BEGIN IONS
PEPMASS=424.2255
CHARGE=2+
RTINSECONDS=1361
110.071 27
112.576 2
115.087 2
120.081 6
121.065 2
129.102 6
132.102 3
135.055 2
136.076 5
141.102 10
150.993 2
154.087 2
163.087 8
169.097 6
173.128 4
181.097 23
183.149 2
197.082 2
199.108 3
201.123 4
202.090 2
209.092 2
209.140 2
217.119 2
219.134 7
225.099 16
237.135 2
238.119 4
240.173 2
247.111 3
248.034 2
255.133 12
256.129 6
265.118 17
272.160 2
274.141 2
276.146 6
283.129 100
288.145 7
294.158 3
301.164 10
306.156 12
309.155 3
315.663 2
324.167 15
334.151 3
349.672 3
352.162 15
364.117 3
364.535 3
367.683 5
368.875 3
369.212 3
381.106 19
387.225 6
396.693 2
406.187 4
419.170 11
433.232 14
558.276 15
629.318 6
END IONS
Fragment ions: Imm-H 110.07, y1+ 132.10, y2-H2O+ 201.12, y2+ 219.13, b2+ 225.10, internal PAS-H2O 238.12, internal PAS 256.13, y3-H2O+ 272.16, b3-H2O+ 306.16, b3+ 324.17, b7-H2O++ 349.67, y4-H2O+ 369.21, y4+ 387.23, b5+ 558.28, b6+ 629.32
Best candidate: HSVHPASL - 98%
Modifications: none; Formula: C37H58N12O11; Calculated monoisotopic mass: 846.4348 Da; Precursor mass error: +1.9 ppm; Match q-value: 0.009; Protein match: Autism susceptibility gene 2 protein (AUTS2, Q8WXX7); Protein positions: 1168-1175; Taxon: Homo sapiens; Observed mass: 846.436 Da; Residues the ladder does not order: H1-S2

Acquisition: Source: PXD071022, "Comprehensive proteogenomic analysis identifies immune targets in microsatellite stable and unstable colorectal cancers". The specimen is from Homo sapiens. Sample conditions: material: primary tumor tissue (colon); clinical group: mucinous adenocarcinoma; extract: HLA class I peptides (W6/32 immunoprecipitation). These are peptides measured without any protease digest. Measurements were performed with Orbitrap Ascend as the instrument.